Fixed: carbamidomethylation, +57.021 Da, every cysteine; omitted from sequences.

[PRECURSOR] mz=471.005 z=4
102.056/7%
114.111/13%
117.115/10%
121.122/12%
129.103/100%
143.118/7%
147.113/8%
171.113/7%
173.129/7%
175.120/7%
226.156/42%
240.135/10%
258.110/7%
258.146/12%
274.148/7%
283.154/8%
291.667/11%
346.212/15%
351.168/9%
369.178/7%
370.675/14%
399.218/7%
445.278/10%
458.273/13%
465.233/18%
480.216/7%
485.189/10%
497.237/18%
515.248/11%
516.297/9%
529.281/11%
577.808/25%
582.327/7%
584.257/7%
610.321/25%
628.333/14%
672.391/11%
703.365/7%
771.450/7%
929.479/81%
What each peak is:
y1 +K	147.113
y3 +AQ	346.212
y4 +V	445.278
y6 +EE	703.365
y8²⁺ +PE	465.233
y9²⁺ +K	529.281
y10²⁺ +P	577.808
b2 +EK	258.146
b4 +EQ	515.248
b5 +I	628.333
y1-H2O	129.103
b2-H2O	240.135
b3-H2O	369.178
b4-H2O	497.237
b5-H2O	610.321
b9-H2O²⁺	516.297
a1	102.056
PEEE internal	485.189
PEEEV internal	584.257
Proposed peptide: EKEQIVPKPEEEVAQK
P(correct): 0.99
Intensity explained: 53%
Bond coverage: 10 of 15
Species: Homo sapiens
Residues the ladder does not order: E1-K2, E3-Q4, P9-E10, A14-Q15

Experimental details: Origin (species): Homo sapiens. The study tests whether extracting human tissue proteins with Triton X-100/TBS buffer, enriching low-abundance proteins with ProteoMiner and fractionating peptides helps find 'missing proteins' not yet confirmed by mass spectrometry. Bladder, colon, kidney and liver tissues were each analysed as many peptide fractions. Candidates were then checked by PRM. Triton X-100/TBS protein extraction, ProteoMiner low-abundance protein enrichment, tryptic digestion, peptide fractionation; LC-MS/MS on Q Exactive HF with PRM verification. Experimental condition: material: kidney tissue; method: LC-MS/MS, Q Exactive HF. Precursors were fragmented using HCD.